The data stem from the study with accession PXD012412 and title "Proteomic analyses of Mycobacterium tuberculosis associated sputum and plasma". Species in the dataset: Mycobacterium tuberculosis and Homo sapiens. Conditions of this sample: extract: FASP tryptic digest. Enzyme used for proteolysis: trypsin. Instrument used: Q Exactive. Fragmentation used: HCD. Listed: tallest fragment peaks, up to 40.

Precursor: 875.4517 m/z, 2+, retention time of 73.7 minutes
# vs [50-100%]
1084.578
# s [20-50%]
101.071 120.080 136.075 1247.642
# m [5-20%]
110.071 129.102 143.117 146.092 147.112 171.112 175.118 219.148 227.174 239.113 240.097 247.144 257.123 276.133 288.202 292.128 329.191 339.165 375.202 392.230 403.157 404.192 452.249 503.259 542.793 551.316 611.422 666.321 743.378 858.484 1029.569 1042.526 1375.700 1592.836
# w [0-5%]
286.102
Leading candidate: VFQQYPESC[Carbamidomethyl]PLIIR (confidence 99%)
Modifications: carbamidomethylation on C9
Molecular formula: C80H124N20O22S
Calculated mass: 1748.8920 Da
Intensity explained: 71%
Bonds covered: 8 of 13
Protein: BPI fold-containing family B member 4 (BPIFB4, P59827)
Location: 467-480
Organism: Homo sapiens
Neutral mass: 1748.889 Da
Order not fixed by the main ion series: V1-F2, P6-E7, S8-C9, P10-I12
Assigned peaks: 101.071 is Q immonium, 120.080 is F immonium, 136.075 is Y immonium, 175.118 is y1, 219.148 is a2, 227.174 is int(LI), 247.144 is b2, 257.123 is int(QQ), 276.133 is int(FQ), 288.202 is y2, 292.128 is int(QY), 375.202 is b3, 404.192 is int(FQQ), 503.259 is b4, 542.793 is y9(2+), 611.422 is y5, 666.321 is b5, 743.378 is y12-H2O(2+), 858.484 is y7, 1084.578 is y9, 1247.642 is y10, 1375.700 is y11